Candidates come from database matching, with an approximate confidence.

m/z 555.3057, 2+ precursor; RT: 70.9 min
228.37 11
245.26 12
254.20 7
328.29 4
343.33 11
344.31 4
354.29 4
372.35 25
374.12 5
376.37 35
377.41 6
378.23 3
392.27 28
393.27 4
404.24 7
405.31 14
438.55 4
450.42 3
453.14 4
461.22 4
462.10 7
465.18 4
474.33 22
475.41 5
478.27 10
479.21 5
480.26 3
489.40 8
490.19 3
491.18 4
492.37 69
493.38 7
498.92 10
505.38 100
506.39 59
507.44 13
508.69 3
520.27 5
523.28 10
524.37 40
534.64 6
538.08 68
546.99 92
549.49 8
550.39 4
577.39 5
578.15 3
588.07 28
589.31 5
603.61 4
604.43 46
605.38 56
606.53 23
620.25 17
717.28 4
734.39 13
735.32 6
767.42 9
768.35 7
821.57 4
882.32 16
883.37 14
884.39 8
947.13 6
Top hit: INDYVEK(tmt), confident
Calculated mass: 1108.5967 Da
Precursor error: +0.1 ppm
Intensity explained: 33%
Bond coverage: 6 of 6
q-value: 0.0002
Protein match: Alpha-1-antiproteinase (SERPINA1, P34955)
Residues: 179-185
Species: Bos taurus
Observed mass: 1108.597 Da
Order taken from the database: none
Annotation:
b2 228.37
b3 343.33
y1 376.37
y1 isotope 377.41
a4 478.27
y6^2+ 498.92
y2 505.38
a5 577.39
y3 604.43
b5 605.38
b5 isotope 606.53
b6 734.39
b6 isotope 735.32
y4 767.42

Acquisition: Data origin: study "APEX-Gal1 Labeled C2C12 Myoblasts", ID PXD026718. The biological material was derived from Mus musculus. Experimental condition: strain: C2C12; material: myoblast cells; treatment: APEX-galectin-1 proximity labeling; extract: streptavidin enrichment of biotinylated proteins. Digestion: trypsin. Instrument: Orbitrap Fusion (fragmentation by CID). Low-resolution MS/MS; allow 0.5 m/z on fragment masses.